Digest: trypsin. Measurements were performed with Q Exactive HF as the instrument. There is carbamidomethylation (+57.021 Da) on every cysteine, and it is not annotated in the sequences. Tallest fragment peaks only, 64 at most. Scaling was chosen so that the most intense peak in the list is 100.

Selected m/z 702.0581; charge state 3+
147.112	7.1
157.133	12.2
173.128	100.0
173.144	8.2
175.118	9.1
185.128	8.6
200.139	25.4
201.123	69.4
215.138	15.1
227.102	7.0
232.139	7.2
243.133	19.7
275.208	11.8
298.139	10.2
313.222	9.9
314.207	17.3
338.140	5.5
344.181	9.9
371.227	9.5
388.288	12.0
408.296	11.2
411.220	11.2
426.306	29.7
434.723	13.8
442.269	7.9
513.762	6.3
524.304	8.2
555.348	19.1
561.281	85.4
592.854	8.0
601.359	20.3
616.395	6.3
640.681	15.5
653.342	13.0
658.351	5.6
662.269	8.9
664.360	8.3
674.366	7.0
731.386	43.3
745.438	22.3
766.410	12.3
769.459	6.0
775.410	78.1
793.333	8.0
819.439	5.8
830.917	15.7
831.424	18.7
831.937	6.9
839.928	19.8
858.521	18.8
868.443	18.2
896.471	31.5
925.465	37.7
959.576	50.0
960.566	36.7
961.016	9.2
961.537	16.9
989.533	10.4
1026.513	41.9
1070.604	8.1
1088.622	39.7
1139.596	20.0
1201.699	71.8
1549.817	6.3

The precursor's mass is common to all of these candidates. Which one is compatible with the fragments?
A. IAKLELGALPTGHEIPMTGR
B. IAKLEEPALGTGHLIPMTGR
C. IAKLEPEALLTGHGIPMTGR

C
Count of matched b and y ions: 12 for A, 13 for B and 19 for C.

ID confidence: 0.99
Interpreted peaks: 157.133: a2, 175.118: y1, 185.128: b2, 200.139: internal-AK, 215.138: internal-LT, 227.102: internal-EP, 232.139: y2, 243.133: internal-LE, 298.139: internal-PEA, 313.222: b3, 371.227: internal-KLE, 408.296: b4-H2O, 411.220: internal-PEAL, 426.306: b4, 434.723: y8^2, 513.762: y10^2, 524.304: internal-PEALL, 555.348: b5, 561.281: y5, 640.681: y18^3, 664.360: y19^3, 674.366: y6, 731.386: y7, 766.410: y15-H2O^2, 775.410: y15^2, 830.917: y16-H2O^2, 831.424: y16-NH3^2, 839.928: y16^2, 868.443: y8, 896.471: y17^2, 925.465: y9, 1026.513: y10, 1139.596: y11, 1549.817: y15
Probable second peptide in the scan: TVLETIELDIKK/2 at m/z 701.41, with 147.112: y1, 201.123: b2, 275.208: y2, 314.207: b3, 388.288: y3, 745.438: y6, 858.521: y7, 959.576: y8, 1088.622: y9, 1201.699: y10